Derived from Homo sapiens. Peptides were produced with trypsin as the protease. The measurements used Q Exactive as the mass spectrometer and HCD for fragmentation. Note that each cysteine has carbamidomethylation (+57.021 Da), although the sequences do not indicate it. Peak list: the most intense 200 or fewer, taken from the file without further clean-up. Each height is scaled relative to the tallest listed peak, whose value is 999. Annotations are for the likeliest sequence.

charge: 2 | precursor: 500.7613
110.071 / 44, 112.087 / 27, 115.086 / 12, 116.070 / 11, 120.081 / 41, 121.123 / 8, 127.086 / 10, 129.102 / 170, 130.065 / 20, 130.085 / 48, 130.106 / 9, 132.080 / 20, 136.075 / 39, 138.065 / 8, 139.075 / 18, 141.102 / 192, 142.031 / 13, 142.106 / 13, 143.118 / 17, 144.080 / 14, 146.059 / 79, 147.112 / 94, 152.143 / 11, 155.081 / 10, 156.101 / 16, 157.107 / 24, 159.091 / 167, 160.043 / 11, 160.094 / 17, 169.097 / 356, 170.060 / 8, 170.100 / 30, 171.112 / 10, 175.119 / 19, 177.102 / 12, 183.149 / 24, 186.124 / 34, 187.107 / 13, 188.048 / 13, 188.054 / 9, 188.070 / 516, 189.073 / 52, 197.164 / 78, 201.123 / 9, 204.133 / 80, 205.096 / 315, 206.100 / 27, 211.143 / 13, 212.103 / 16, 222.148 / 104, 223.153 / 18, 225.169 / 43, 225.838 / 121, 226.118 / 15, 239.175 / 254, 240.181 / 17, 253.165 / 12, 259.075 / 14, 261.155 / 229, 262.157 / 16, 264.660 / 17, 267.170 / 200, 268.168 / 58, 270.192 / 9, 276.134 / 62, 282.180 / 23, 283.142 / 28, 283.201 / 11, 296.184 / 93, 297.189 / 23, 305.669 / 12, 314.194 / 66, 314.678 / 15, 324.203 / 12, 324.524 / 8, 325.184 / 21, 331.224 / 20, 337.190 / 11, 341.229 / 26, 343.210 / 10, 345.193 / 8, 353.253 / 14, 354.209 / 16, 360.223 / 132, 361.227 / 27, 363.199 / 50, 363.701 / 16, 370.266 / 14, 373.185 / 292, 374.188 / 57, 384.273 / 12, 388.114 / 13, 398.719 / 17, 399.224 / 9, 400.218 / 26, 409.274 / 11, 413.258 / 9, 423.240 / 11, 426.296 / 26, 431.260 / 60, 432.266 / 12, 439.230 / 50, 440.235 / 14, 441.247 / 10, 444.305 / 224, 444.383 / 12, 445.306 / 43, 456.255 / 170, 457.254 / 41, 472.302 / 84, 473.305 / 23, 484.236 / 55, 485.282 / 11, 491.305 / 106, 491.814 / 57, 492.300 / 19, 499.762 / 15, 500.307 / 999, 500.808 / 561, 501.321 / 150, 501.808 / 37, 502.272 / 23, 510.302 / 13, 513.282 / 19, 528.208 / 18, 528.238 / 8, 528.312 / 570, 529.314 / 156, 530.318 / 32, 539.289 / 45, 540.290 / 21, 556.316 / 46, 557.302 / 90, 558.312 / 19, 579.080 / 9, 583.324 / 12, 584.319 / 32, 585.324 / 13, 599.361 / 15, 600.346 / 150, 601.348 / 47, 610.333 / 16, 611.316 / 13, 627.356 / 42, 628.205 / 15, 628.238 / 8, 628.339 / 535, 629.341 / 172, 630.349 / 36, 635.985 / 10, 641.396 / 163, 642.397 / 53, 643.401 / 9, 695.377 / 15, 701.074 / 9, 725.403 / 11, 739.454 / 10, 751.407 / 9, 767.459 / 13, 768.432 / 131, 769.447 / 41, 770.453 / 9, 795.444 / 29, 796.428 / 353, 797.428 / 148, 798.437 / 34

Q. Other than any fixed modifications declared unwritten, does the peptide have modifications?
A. Reportable modification: yes; deamidation on N4.

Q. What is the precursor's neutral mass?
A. It is 999.508 Da, since (m/z − 1.00728) × 2 gives that value.

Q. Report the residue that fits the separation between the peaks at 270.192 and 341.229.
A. The spacing comes out at 71.037. That corresponds to alanine (A), residue mass 71.037.

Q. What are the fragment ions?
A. y1 205.096 | y2 276.134 | y3 373.185 | b2 270.192 | b3 341.229 | b4 456.255 | b5 557.302 | b6 628.339 | b7++ 363.199 | b8 796.428 | b8++ 398.719 | b2-NH3 253.165 | b3-NH3 324.203 | b4-NH3 439.230 | b5-H2O 539.289 | b6-H2O 610.333 | b6-NH3 611.316 | b6-H2O++ 305.669 | a6 600.346 | a8 768.432 | imm R-NH3 112.087 | imm W 159.091 | imm W iso1 160.094 | y1 iso1 206.100 | b7++ iso1 363.701 | y3 iso1 374.188 | b8++ iso1 399.224 | b4-NH3 iso1 440.235 | b4 iso1 457.254 | b5-H2O iso1 540.290 | a6 iso1 601.348 | b6 iso1 629.341 | b6 iso2 630.349 | b8 iso1 797.428 | b8 iso2 798.437

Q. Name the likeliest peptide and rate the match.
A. RLAN(deam)TAPAW
Est. probability: 0.99

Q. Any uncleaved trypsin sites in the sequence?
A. 1 found, after R1.

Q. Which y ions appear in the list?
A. y1, y2 and y3.